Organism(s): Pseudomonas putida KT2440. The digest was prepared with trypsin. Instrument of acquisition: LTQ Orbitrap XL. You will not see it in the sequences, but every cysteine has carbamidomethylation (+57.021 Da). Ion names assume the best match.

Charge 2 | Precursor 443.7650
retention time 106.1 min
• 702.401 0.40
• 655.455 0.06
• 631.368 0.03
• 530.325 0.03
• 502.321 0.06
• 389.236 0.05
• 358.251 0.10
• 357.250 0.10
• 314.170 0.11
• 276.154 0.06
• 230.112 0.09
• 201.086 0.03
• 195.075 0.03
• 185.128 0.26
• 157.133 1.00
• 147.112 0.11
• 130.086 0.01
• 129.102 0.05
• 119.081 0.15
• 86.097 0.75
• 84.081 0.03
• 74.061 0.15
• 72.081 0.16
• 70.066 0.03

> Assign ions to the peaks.
84.081: immonium K-NH3, 86.097: immonium L/I, 129.102: y(1)-H2O, 130.086: y(1)-NH3, 147.112: y(1), 157.133: a(2), 185.128: b(2), 201.086: int(AE), 276.154: y(2), 314.170: int(IAE), 389.236: y(3), 502.321: y(4), 631.368: y(5), 702.401: y(6)

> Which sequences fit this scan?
{"AIAEILEK": 0.99}

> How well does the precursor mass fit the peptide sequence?
We calculate m/z 443.7658, so the error is -1.9 ppm.